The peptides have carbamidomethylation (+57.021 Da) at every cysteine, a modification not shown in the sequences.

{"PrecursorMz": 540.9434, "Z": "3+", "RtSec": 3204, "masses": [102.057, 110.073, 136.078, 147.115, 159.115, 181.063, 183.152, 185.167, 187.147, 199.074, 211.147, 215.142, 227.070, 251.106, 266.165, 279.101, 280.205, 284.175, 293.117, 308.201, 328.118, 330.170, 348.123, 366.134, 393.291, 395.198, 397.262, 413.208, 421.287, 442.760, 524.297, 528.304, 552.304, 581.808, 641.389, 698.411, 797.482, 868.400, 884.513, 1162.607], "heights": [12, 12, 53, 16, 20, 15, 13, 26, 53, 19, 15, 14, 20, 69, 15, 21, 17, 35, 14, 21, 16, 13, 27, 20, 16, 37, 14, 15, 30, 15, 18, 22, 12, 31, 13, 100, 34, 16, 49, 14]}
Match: EDTIDYSVGLMLHK (very strong)
Modifications: none
Formula: C71H113N17O24S
Mass error: +13.5 ppm
Share of listed intensity explained: 71%
Observed mass: 1619.808 Da
Marked peaks: 102.057 -> a1, 110.073 -> imm. H, 136.078 -> imm. Y, 147.115 -> y1, 187.147 -> internal TI-CO, 215.142 -> internal TI, 227.070 -> b2-H2O, 251.106 -> internal YS, 266.165 -> y2-H2O, 279.101 -> internal DY, 284.175 -> y2, 328.118 -> b3-H2O, 330.170 -> internal DTI, 348.123 -> internal DYS-H2O, 366.134 -> internal DYS, 397.262 -> y3, 442.760 -> y8^2, 524.297 -> y9^2, 528.304 -> y4, 581.808 -> y10^2, 641.389 -> y5, 698.411 -> y6, 797.482 -> y7, 884.513 -> y8, 1162.607 -> y10

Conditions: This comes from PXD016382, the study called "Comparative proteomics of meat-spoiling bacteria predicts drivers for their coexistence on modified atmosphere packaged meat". Digestion enzyme: trypsin. How were the spectra acquired? On Q Exactive HF-X, using HCD.